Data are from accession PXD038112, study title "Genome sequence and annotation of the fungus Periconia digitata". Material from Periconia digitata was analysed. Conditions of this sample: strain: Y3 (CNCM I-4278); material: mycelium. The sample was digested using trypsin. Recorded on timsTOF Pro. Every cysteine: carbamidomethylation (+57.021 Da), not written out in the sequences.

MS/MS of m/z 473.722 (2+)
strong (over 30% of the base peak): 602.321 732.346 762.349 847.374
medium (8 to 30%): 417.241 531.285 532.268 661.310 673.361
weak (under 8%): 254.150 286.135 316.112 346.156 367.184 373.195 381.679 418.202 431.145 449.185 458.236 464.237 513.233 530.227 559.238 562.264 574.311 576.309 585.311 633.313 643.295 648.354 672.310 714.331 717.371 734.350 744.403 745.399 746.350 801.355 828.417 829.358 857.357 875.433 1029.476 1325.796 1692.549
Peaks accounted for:
417.241: y3+ +IER
532.268: y4+ +D
661.310: y5+ +E
732.346: y6+ +A
847.374: y7+ +D
286.135: b3+ +VDA
643.295: b6+ +EDI
714.331: y6-H2O+
829.358: y7-H2O+
316.112: internal DAE
Peptide call: VDAEDIER
Confidence: confident
Alternative assignments: none
PTMs: none
Elemental formula: C38H63N11O17
Calculated mass: 945.4403 Da
Share of listed intensity explained: 59%
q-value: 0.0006
Protein: Eukaryotic translation initiation factor 3 subunit F (PDIGIT_LOCUS11148, A0A9W4UKT9)
Position in protein: 311-318
Protein's organism: Periconia digitata